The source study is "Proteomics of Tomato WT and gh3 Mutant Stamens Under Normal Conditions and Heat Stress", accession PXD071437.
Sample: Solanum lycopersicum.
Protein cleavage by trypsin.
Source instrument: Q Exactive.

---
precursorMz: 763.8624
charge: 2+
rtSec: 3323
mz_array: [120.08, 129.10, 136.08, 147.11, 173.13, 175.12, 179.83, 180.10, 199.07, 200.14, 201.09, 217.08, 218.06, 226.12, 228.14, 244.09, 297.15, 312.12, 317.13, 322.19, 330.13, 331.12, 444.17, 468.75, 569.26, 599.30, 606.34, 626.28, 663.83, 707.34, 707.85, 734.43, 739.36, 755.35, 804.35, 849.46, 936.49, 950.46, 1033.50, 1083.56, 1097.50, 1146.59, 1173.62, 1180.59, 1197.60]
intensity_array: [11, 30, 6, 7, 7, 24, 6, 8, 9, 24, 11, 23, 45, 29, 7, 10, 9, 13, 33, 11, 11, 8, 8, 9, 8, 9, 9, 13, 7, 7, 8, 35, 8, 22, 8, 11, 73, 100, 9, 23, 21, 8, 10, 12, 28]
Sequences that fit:
1. [+42.0106]-ASENFSDKNAVFR, probability 99%
Cleavages seen: 10 of 12
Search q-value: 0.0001
Source protein: Arf-GAP domain-containing protein (LOC101244022, A0A3Q7HRB7)
Taxon: Solanum lycopersicum
Neutral mass: 1525.710 Da
What each peak is:
936.49 → y8
734.43 → y6
1197.60 → y10
175.12 → y1
217.08 → int SE
1083.56 → y9
755.35 → precursor-NH3 2+
312.12 → b3-H2O
1180.59 → y10-NH3
849.46 → y7
322.19 → y2
120.08 → immonium F
330.13 → b3
201.09 → b2
244.09 → int EN
199.07 → int SE-H2O
599.30 → y10 2+
468.75 → y8 2+
606.34 → y5
707.85 → y12 2+ M+1
331.12 → int SEN
444.17 → b4
663.83 → y11 2+
707.34 → y12 2+